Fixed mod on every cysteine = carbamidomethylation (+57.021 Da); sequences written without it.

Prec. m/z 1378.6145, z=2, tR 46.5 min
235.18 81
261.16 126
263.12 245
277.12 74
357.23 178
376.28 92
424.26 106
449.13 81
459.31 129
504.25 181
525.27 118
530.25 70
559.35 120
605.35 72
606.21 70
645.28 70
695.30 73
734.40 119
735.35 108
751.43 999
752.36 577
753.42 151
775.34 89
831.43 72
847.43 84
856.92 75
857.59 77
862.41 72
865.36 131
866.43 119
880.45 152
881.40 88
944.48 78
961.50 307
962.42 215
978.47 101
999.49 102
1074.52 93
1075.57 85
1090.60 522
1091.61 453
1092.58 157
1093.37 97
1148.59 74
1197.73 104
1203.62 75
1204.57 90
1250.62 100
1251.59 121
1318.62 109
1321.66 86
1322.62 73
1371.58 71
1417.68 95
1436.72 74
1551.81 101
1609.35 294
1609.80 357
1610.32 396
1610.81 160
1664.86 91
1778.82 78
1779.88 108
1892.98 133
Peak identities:
m/z 261.16: y_2+ +NK
m/z 424.26: y_3+ +Y
m/z 525.27: y_4+ +T
m/z 751.43: y_6+ +PE
m/z 880.45: y_7+ +E
m/z 1090.60: y_9+ +PL
m/z 1250.62: y_10+ +C
m/z 1321.66: y_11+ +A
m/z 1436.72: y_12+ +D
m/z 1778.82: y_15+ +DIN
m/z 263.12: b_2+ +FD
m/z 449.13: b_4+ +AD
m/z 695.30: b_6+ +MD
m/z 865.36: b_8+ +GI
m/z 978.47: b_9+ +L
m/z 862.41: y_7-H2O+
m/z 847.43: b_8-H2O+
m/z 1417.68: b_13-H2O+
m/z 235.18: a_2+
m/z 734.40: y_6-NH3+ or b_7-H2O+
m/z 881.40: y_7+ isotope
m/z 1091.61: y_9+ isotope
m/z 1322.62: y_11+ isotope
Assignment: FDADMDGILDINDACPLEPETYNK
Confidence: 99%
Other contenders: -
Mods: only the fixed ones
Explained intensity: 41%
Cleavages seen: 14 of 23
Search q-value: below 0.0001
Protein: Thrombospondin type 3 repeat (Nmar_1527, A9A4W9)
Species: Nitrosopumilus maritimus
Order taken from the database: F1-D2, A3-D4, M5-D6, G7-I8, D10-N12, P16-L17, P19-E20, N23-K24

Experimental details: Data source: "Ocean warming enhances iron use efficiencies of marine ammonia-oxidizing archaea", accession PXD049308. Sample origin: Nitrosopumilus maritimus SCM1. The study asks how growth temperature and iron availability interact to shape iron requirements and iron use efficiency in the marine ammonia-oxidizing archaeon Nitrosopumilus maritimus SCM1. Cultures were grown at 23, 27 and 32 °C under low-iron (250 nM) and high-iron (1.25 µM) conditions, and whole-cell proteomes were compared. Sample details: strain: SCM1; material: whole cells; medium: trace metal clean medium with 1 mM ammonia. Enzyme used for proteolysis: trypsin. The data come from Orbitrap Fusion. The fragment scans are low resolution (about ±0.5 m/z).